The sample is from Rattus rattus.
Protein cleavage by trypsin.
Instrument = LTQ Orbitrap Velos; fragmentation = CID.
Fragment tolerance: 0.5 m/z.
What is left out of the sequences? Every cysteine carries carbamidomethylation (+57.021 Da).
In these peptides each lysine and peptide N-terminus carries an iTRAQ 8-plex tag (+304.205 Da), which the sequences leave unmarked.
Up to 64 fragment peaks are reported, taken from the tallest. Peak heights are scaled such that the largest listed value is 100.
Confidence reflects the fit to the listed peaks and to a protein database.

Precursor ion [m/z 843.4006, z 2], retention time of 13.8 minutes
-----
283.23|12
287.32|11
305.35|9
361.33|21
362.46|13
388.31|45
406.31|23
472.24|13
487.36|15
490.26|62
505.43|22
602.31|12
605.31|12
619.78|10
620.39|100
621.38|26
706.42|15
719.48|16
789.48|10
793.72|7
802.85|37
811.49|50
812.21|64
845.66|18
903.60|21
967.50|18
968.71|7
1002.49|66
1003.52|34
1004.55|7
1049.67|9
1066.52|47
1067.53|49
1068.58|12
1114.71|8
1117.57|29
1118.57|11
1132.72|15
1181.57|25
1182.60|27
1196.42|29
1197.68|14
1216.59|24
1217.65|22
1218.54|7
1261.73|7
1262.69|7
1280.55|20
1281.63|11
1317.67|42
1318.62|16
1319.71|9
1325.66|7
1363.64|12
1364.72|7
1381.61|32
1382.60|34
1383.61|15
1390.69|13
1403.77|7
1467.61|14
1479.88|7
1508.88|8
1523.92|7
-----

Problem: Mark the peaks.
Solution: 361.33 y3 | 406.31 b1 | 472.24 y4-H2O | 487.36 b2-H2O | 490.26 y4 | 505.43 b2 | 602.31 b3-H2O | 605.31 y5 | 620.39 b3 | 621.38 b3 M+1 | 706.42 y6 | 719.48 b4 | 967.50 y8 | 1066.52 y9 | 1181.57 y10 | 1280.55 y11 | 1281.63 y11 M+1 | 1325.66 b9

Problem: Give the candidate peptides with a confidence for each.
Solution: TVDVNM[Oxidation]TDEEGR
Certainty: almost certain
Other possibilities: n/a

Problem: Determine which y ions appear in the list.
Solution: y3, y4, y5, y6, y8, y9, y10 and y11.

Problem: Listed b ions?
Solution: b1, b2, b3, b4 and b9.

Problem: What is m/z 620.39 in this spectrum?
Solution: m/z 620.39: b3, the first 3 residues (TVD), charge 1+.

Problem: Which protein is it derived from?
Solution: Acyl-CoA-binding domain-containing protein 6 (Acbd6, Q5RJK8, Rattus norvegicus), residues 182 to 193.